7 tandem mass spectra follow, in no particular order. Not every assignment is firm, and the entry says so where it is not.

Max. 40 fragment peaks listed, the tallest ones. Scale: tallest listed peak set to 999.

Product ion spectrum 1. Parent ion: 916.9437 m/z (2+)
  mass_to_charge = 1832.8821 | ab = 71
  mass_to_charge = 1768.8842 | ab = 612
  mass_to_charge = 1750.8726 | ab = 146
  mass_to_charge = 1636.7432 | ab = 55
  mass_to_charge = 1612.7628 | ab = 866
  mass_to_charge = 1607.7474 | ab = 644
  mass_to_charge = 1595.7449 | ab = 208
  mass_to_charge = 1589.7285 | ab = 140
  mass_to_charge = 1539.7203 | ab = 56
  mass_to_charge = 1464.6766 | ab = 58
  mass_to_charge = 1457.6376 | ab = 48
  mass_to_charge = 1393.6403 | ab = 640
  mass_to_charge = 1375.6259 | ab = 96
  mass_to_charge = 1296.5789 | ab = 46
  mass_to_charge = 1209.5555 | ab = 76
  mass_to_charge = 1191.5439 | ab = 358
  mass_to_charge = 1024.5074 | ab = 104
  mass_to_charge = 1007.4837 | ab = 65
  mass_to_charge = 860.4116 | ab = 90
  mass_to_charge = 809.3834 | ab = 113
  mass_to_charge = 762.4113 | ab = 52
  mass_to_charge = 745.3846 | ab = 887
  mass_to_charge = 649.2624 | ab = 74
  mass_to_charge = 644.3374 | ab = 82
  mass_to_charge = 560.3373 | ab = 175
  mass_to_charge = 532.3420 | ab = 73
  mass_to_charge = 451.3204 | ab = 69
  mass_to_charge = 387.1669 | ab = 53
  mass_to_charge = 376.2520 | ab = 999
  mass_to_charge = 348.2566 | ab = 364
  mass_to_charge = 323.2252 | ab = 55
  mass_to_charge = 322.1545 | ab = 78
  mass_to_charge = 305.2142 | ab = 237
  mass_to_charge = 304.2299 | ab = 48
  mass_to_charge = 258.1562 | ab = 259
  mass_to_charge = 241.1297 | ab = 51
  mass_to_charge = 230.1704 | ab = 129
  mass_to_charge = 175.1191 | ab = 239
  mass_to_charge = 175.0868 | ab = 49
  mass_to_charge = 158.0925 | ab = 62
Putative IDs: unknown
Precursor neutral mass: 1831.873 Da

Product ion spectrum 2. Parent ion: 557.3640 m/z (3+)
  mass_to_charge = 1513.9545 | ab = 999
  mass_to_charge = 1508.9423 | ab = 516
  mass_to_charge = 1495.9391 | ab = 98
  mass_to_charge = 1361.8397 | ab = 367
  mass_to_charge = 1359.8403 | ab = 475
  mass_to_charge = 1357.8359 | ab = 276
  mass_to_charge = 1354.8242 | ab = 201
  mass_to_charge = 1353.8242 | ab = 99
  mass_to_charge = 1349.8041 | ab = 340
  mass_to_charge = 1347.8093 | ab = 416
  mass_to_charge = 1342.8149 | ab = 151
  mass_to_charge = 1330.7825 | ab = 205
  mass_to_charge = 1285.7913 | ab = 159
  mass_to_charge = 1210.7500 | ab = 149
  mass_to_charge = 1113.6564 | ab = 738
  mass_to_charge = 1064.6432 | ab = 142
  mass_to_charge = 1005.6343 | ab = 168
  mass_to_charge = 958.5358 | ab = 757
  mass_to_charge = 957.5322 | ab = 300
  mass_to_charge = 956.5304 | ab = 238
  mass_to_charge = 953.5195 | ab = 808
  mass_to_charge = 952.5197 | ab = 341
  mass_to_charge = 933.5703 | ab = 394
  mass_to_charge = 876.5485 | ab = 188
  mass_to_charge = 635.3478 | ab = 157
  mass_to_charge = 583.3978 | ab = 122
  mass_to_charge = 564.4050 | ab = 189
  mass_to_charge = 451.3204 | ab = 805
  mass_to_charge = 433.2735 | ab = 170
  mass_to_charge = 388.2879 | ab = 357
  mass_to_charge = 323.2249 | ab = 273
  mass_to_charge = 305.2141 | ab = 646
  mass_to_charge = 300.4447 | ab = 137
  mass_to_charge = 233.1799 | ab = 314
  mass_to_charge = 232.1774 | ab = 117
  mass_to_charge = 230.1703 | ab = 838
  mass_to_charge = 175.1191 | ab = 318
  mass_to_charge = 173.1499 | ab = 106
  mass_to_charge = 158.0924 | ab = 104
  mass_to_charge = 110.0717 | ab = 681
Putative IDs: {"(tmtpro)-K(tmtpro)GPNTLK(tmtpro)": "highly likely, 90%"}
Error: -0.4 ppm
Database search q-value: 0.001
Precursor neutral mass: 1669.070 Da
Matched peaks: y1+ 451.32 | y2+ 564.41 | y5+ 876.55 | y6+ 933.57 | b4+ 1005.63 | tag ion 305.21

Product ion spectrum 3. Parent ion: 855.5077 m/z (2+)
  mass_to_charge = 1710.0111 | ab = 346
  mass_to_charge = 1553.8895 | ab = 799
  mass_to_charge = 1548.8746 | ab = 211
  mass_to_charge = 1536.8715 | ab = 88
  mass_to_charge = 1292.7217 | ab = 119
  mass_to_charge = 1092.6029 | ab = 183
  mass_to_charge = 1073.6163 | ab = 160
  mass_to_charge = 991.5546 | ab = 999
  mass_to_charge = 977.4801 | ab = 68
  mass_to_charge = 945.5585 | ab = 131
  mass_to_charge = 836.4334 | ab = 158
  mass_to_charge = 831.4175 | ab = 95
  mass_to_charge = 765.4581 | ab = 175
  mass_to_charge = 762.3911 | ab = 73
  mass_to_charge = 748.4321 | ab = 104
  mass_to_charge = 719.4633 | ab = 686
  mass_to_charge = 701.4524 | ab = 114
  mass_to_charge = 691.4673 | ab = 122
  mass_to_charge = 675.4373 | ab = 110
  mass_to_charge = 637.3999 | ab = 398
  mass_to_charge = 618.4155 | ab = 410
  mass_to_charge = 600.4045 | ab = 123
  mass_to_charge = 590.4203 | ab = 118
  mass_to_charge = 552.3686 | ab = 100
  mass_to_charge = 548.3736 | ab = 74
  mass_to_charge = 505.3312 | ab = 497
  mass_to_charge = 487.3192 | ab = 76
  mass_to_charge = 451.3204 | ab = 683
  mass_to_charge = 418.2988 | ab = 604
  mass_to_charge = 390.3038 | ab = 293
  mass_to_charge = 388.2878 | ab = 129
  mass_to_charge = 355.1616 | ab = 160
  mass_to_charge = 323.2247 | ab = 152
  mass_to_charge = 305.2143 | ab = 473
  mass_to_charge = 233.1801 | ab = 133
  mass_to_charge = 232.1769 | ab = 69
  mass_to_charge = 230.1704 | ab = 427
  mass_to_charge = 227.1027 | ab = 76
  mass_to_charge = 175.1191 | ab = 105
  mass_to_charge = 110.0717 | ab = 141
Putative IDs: no peptide assigned
Precursor neutral mass: 1709.001 Da

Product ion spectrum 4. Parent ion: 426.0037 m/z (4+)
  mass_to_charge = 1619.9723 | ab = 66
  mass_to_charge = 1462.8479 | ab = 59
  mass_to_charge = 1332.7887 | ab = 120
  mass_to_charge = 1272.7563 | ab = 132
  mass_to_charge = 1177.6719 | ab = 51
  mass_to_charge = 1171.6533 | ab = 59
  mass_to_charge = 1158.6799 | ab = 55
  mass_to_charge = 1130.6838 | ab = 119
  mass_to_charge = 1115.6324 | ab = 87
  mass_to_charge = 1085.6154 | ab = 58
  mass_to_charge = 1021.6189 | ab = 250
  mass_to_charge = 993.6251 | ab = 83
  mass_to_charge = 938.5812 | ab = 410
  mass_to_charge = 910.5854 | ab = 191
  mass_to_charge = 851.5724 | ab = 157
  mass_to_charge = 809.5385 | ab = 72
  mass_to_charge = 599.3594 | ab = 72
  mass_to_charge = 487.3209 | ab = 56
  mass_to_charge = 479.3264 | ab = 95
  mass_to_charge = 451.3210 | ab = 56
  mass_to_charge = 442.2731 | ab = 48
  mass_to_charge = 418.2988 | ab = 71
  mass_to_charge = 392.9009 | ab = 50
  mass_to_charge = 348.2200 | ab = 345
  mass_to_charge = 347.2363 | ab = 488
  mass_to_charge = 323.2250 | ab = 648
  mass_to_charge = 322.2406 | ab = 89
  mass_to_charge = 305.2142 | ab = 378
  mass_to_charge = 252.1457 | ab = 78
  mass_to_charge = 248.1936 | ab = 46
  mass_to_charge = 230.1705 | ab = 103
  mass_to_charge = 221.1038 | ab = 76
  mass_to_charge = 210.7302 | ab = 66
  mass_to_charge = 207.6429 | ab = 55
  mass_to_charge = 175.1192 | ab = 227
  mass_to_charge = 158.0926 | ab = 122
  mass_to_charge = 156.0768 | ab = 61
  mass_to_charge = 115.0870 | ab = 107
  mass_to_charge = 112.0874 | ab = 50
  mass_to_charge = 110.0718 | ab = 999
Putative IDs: not identified
Precursor neutral mass: 1699.986 Da

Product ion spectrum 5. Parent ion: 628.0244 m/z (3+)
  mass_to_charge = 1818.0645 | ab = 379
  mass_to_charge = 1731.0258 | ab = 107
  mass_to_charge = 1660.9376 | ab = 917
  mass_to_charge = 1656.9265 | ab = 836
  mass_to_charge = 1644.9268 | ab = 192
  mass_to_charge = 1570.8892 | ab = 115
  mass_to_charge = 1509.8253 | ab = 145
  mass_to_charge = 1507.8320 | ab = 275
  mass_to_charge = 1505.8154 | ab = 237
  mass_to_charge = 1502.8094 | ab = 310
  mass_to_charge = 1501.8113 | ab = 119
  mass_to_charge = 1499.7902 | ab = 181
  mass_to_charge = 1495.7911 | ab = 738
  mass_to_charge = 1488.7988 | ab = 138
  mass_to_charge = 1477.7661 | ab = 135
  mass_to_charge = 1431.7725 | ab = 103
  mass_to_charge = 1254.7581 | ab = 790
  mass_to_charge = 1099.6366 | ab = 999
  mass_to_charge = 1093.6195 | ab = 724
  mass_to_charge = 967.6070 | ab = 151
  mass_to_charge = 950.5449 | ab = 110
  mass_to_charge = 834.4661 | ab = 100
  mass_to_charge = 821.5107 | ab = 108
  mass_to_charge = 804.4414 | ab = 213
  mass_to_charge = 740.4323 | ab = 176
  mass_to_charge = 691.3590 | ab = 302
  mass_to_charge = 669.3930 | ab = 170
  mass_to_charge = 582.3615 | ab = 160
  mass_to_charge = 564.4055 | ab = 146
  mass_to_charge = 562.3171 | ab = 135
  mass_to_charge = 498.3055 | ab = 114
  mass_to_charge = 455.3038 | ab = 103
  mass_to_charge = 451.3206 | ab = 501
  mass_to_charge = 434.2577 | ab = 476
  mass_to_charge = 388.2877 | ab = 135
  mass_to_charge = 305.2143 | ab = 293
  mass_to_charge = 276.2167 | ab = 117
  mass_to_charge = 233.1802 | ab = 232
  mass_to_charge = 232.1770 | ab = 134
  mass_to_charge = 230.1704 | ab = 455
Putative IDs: {"(tmtpro)-EK(tmtpro)EM(ox)ASMK(tmtpro)": "almost certain, 99%"}
Error: -0.4 ppm
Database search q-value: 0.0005
Protein match: Myosin-7 (MYH7, P12883)
Residues: 846-853
Precursor neutral mass: 1881.051 Da
Matched peaks: y1+ 451.32 | y2+ 582.36 | y3+ 669.39 | y4+ 740.43 | b1+ 434.26 | b3++ 498.31 | a3+ 967.61 | tag ion 305.21

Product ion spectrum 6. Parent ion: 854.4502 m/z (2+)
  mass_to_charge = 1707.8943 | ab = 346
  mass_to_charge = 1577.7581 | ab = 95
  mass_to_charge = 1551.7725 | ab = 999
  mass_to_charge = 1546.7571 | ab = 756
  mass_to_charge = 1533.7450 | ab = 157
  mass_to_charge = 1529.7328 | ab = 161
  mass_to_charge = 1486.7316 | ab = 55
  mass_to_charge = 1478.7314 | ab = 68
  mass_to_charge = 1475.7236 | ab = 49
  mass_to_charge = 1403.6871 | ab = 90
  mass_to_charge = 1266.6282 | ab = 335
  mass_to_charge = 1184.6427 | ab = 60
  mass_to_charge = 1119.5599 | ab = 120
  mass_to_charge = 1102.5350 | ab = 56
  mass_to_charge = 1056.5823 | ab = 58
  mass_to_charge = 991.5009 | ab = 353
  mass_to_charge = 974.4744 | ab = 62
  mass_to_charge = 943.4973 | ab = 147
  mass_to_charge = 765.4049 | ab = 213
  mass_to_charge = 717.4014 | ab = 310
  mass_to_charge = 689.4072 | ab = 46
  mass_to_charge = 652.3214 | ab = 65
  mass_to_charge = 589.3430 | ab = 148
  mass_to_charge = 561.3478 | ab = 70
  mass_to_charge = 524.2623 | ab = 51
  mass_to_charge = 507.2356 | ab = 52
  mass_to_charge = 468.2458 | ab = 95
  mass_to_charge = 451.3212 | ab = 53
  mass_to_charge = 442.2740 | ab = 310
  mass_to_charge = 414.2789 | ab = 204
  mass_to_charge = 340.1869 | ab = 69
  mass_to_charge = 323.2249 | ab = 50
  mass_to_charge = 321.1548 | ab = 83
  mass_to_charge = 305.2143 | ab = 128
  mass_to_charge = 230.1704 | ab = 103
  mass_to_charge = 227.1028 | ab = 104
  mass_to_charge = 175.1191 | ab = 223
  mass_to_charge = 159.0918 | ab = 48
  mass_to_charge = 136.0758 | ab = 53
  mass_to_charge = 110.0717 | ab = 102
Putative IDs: {"(tmtpro)-HFQPEIQWYR": "almost certain, 99%"}
Error: +0.3 ppm
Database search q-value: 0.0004
Protein match: Myomesin-1 (MYOM1, P52179)
Residues: 436-445
Precursor neutral mass: 1706.886 Da
Matched peaks: y1+ 175.12 | y3+ 524.26 | y4+ 652.32 | y5+ 765.40 | y7+ 991.50 | y8+ 1119.56 | y9+ 1266.63 | b1+ 442.27 | b2+ 589.34 | b3+ 717.40 | b5+ 943.50 | b6+ 1056.58 | b7+ 1184.64 | y2-NH3+ 321.15 | y3-NH3+ 507.24 | y7-NH3+ 974.47 | y8-NH3+ 1102.54 | a1+ 414.28 | a2+ 561.35 | a3+ 689.41 | parent+ 1707.89 | int. PE 227.10 | int. PEI 340.19 | int. QPEI 468.25 | imm. H 110.07 | imm. Y 136.08 | imm. W 159.09 | tag ion 305.21

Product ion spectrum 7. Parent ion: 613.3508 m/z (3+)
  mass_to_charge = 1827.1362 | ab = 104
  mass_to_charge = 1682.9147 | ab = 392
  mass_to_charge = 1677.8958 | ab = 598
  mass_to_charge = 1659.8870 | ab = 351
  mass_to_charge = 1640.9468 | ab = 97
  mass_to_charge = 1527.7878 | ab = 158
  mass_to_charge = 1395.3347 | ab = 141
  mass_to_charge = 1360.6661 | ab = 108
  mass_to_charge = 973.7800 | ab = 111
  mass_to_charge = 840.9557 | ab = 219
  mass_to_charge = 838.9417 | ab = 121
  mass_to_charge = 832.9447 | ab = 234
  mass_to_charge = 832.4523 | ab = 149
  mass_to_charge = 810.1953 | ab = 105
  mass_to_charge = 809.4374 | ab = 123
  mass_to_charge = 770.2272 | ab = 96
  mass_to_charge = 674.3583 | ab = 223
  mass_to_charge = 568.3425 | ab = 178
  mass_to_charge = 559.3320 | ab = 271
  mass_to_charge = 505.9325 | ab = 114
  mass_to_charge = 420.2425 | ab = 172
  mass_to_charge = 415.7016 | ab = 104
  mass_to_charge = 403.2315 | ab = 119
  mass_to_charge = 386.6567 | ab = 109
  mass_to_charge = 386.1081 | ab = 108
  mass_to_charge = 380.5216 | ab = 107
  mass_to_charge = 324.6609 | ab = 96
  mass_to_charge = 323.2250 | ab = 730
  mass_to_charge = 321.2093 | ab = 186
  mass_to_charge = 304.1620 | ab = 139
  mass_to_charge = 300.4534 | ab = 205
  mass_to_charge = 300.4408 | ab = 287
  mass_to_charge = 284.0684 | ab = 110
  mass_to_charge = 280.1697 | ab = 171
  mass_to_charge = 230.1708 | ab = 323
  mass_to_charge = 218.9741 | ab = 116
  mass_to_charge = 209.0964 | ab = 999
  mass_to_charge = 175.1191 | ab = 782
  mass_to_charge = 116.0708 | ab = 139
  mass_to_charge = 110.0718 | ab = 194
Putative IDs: {"(tmtpro)-SAK(tmtpro)PGDDVRER": "highly likely, 90%"}
Error: +0.1 ppm
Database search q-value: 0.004
Protein match: Succinyl-CoA:3-ketoacid coenzyme A transferase 1, mitochondrial (OXCT1, P55809)
Residues: 294-304
Precursor neutral mass: 1837.031 Da
Matched peaks: y1+ 175.12 | y2+ 304.16 | y4+ 559.33 | y4++ 280.17 | y5+ 674.36

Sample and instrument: The sample originates from Homo sapiens. Heart tissue reduced/alkylated (TCEP, chloroacetamide), SP3 Lys-C/trypsin digestion, TiO2 then Fe-NTA phosphopeptide enrichment, TMTpro labelling, high-pH reversed-phase fractionation into 12 fractions, nanoLC C18 on Q Exactive HF-X, DDA top15 HCD. Peptides were produced with trypsin as the protease. MS instrument: Q Exactive HF-X. Note that fragments of known charge are reported as if singly charged.